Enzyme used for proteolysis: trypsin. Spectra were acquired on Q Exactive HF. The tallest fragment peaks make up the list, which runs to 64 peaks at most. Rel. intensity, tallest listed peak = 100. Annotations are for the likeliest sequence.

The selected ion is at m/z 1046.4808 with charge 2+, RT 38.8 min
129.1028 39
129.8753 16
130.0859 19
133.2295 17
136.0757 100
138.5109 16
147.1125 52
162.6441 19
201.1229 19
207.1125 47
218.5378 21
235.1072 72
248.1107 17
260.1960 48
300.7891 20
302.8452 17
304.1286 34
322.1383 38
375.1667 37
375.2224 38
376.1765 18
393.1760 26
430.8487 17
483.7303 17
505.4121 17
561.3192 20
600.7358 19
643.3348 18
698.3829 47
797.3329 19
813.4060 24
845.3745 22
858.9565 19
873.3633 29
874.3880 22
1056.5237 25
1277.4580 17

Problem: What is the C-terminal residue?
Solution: K, that is, lysine.

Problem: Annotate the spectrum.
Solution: {"147.11": "y1", "260.20": "y2", "375.22": "y3", "561.32": "y5", "698.38": "y6", "813.41": "y7", "1056.52": "y9", "235.11": "b2", "322.14": "b3", "393.18": "b4", "873.36": "b8", "129.10": "y1-H2O", "130.09": "y1-NH3", "304.13": "b3-H2O", "375.17": "b4-H2O", "207.11": "a2", "845.37": "a8", "136.08": "immonium Y"}

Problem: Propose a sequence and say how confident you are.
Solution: {"YASAVEDHYKDDHSVDIK": "near certain"}

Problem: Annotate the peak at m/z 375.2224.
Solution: The peak at m/z 375.2224 is assigned to y3, which represents the last 3 residues (DIK), charge 1+.

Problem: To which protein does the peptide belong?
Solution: Cell surface glycoprotein 1 (ALT_5444, A0AAN4TBB7, Aspergillus lentulus), residues 535 to 552 (other genes whose proteins hold it: 1).